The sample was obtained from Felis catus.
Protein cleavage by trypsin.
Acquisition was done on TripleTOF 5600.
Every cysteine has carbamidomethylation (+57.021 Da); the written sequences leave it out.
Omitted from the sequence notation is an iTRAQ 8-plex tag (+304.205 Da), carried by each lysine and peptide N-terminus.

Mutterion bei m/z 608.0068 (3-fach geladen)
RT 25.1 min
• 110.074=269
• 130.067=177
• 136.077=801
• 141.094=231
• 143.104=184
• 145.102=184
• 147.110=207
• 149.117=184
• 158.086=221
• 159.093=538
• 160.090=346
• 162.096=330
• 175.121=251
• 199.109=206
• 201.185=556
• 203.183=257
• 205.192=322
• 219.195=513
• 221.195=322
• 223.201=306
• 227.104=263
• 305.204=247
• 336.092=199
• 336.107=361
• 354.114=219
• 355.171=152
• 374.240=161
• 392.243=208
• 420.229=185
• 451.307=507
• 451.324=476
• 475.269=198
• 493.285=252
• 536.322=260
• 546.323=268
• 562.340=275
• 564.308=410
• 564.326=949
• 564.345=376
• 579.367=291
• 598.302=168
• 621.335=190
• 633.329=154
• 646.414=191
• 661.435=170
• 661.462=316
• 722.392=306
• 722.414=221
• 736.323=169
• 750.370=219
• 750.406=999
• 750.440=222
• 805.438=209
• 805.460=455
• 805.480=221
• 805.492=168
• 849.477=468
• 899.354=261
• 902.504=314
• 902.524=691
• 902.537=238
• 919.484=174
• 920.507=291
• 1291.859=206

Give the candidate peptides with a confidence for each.
STAWVAPPEQK
P(correct): 99%
Also possible: n/a

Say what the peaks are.
b4 750.406 | b3 564.326 | y5 902.524 | imm(W) 159.093 | y1 451.324 | b5 849.477 | b6-H2O 902.504 | y2 579.367 | b6 920.507 | y2-NH3 562.340 | b3-H2O 546.323 | b2 493.285 | a4 722.414 | y4 805.480 | b1 392.243 | y8-NH3²⁺ 621.335

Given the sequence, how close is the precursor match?
theoretical_mz=608.0155; error=-14.3 ppm.

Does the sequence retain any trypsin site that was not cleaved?
None were missed.

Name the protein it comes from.
Ig-like domain-containing protein (TAPBPL, A0ABI7Y032), residues 463 to 473.

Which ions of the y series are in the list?
y1, y2, y4 and y5.